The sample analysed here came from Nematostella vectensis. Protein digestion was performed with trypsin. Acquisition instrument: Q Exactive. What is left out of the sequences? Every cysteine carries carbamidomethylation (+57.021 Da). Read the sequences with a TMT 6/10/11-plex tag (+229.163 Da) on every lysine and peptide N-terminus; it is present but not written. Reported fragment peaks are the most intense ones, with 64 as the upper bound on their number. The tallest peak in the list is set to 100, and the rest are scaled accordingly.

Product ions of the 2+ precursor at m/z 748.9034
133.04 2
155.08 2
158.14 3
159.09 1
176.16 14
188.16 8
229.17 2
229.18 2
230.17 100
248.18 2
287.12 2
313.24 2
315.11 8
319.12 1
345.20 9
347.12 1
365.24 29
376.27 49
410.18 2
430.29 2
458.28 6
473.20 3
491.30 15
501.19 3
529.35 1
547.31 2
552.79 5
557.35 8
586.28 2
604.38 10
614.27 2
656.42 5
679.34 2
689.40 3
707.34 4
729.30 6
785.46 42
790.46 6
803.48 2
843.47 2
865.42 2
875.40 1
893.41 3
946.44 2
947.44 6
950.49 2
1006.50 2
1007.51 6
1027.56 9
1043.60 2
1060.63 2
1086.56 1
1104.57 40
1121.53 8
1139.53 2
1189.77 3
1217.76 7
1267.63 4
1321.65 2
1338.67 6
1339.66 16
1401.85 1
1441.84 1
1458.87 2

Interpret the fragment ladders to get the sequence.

The precursor at m/z 748.9034, charge 2+, has a neutral mass of 1495.792 Da.

Start at 19.018 (water plus a proton) and follow the y series from the C-terminus:
y1 376.27: +357.25 = K(+229.16)
y2 491.30: +115.03 = D
y3 604.38: +113.08 = L/I
y4 790.46: +186.08 = W
y5 950.49: +160.03 = C(+57.02)
y6 1007.51: +57.02 = G
y7 1104.57: +97.06 = P
Beyond the last y ion, up to the whole peptide (MH+): 392.23 = Y with the terminal +229.16

Stepping through the b ions from the N-terminus, beginning from a proton (1.007):
b 547.31: +546.30 = a gap that fits M + W, after taking off the terminal +229.16 (order open)
b 707.34: +160.03 = C(+57.02)
b 893.41: +186.07 = W
b 1006.50: +113.09 = L/I
b 1121.53: +115.03 = D
Going from the last b ion to the whole peptide (MH+ minus water): 357.26 = K(+229.16)

The peptide assignment is YPGCWLDK, for which the calculated mass is 1495.790 Da. Caveat: nothing in these steps tells L from I.

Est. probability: 99%
Assignments: 133.04 imm(C(cam)), 159.09 imm(W), 230.17 cleaved tag, 315.11 internal PGC, 365.24 a1, 376.27 y1, 491.30 y2, 501.19 internal PGCW, 547.31 b3, 552.79 y7++, 604.38 y3, 614.27 internal PGCWL, 679.34 a4, 707.34 b4, 729.30 internal PGCWLD, 790.46 y4, 865.42 a5, 875.40 b5-H2O, 893.41 b5, 950.49 y5, 1006.50 b6, 1007.51 y6, 1086.56 y7-H2O, 1104.57 y7, 1121.53 b7